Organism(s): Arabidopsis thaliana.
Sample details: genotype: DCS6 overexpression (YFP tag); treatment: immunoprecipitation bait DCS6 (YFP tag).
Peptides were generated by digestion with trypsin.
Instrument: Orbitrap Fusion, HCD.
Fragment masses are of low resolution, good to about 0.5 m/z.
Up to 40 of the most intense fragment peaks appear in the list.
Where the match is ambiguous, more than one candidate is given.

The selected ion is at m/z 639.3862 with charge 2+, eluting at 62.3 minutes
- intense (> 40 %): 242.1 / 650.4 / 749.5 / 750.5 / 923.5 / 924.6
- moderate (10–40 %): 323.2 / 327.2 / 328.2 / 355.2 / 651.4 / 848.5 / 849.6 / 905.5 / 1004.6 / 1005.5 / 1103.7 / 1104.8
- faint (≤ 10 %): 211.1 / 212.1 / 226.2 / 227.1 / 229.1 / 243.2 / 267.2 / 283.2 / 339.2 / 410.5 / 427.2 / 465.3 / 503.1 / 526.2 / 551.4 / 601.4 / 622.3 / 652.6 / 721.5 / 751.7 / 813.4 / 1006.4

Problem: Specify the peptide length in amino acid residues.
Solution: Its length is 13 residues.

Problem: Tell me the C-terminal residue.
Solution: G, glycine.

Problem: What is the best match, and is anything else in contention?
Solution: AGLIPPKPMVVVG (prob. 99%)

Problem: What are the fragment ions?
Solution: 242.1 is b3 | 327.2 is a4 | 339.2 is b7 2+ | 355.2 is b4 | 601.4 is y6 | 905.5 is b9 | 923.5 is y9 | 924.6 is y9 isotope | 1004.6 is b10 | 1005.5 is b10 isotope | 1103.7 is b11 | 1104.8 is b11 isotope

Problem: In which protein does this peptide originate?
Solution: Small ribosomal subunit protein bS16cy (RPS16-1, O65686), residues 80 to 92; number of other genes with the same peptide: 1.

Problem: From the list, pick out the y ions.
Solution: y6 and y9.

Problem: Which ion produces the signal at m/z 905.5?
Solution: m/z 905.5: b9, the first 9 residues (AGLIPPKPM), charge 1+.